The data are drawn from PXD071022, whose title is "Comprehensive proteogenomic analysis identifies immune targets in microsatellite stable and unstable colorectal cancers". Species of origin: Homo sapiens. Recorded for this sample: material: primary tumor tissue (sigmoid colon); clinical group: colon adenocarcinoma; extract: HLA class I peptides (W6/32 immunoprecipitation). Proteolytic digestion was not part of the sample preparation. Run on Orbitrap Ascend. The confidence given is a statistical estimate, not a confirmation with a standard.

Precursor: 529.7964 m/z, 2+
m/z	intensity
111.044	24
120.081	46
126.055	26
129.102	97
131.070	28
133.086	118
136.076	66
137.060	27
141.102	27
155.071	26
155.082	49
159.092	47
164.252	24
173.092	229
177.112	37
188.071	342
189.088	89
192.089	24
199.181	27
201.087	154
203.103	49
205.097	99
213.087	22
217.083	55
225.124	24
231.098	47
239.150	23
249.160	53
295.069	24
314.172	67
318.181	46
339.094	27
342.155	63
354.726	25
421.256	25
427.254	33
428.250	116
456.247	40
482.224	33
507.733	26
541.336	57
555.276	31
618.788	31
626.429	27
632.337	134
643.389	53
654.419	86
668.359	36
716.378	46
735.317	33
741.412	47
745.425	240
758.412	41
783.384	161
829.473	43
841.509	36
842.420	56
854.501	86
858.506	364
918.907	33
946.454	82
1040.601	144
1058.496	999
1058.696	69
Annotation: imm W at 159.092, a2 at 173.092, b2 at 201.087, y1 at 205.097, b3 at 314.172, y2 at 318.181, b4 at 427.254, int(IKGE) at 428.250, y5 at 632.337, b7 at 741.412, y6 at 745.425, b8 at 854.501, y7 at 858.506
Rank 1: AEIIKGELW
ID confidence: firm, 99%
PTMs: none; Share of listed intensity explained: 31%; Bond coverage: 5 of 8; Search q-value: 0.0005; Source protein: Testis-specific Y-encoded-like protein 4 (TSPYL4, Q9UJ04); Protein positions: 370-378; Organism: Homo sapiens